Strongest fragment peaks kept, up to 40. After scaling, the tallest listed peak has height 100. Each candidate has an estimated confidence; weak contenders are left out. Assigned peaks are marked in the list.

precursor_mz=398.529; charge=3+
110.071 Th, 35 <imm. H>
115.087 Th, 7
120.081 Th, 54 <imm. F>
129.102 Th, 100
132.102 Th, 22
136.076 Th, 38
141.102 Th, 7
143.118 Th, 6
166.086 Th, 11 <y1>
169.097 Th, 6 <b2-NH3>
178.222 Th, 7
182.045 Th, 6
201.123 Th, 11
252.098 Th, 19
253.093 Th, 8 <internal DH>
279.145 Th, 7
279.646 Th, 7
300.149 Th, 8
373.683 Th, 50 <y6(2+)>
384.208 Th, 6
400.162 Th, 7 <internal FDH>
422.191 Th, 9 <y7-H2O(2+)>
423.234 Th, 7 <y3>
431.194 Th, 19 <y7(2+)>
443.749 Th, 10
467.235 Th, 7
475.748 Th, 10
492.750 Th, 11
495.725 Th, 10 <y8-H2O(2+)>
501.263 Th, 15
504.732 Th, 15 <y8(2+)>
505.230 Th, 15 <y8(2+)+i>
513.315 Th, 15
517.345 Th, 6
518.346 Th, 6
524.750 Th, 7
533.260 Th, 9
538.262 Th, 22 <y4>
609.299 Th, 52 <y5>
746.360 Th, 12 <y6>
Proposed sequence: GKFDHADRTF
Estimated probability: 0.99
PTMs: none; Chemical formula: C53H76N16O16; Monoisotopic mass: 1192.5625 Da; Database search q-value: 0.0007; Protein: Lipopolysaccharide-responsive and beige-like anchor protein (LRBA, P50851); Location: 2331-2340; Organism: Homo sapiens

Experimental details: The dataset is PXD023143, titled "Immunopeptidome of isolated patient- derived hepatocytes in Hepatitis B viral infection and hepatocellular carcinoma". The sample comes from Homo sapiens. Recorded for this sample: extract: HLA-I bound peptides (immunoprecipitation). Take into account that no protease digestion was applied to these peptides. How were the spectra acquired? On Orbitrap Fusion Lumos, using HCD.